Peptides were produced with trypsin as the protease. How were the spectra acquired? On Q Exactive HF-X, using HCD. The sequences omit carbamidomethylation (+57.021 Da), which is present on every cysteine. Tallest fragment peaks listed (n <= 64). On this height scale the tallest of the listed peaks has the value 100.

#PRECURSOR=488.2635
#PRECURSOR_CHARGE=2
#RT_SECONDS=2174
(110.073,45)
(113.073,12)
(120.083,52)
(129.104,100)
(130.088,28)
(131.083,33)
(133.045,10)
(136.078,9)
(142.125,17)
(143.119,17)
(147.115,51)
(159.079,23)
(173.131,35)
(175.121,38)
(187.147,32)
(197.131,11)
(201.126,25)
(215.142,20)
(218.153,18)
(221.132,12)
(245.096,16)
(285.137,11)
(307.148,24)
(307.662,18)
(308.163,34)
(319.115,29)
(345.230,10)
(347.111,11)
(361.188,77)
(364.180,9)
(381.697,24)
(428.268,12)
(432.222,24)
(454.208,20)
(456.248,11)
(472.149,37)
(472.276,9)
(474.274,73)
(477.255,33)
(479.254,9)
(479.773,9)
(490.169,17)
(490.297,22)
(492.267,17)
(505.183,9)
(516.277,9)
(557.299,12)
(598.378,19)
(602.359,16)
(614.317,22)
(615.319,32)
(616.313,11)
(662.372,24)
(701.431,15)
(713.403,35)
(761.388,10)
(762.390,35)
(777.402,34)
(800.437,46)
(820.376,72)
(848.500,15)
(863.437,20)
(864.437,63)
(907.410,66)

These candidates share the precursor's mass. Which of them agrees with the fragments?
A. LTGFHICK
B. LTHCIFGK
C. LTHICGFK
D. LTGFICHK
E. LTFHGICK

E = LTFHGICK.

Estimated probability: 0.99
Peak annotations:
ion	m/z
imm(H)	110.07
imm(F)	120.08
y1-18	129.10
y1-17	130.09
imm(C(cam))	133.05
y1	147.12
a2	187.15
b2-18	197.13
b2	215.14
y2	307.15
y5^2+	307.66
y4	477.26
y5	614.32
y6	761.39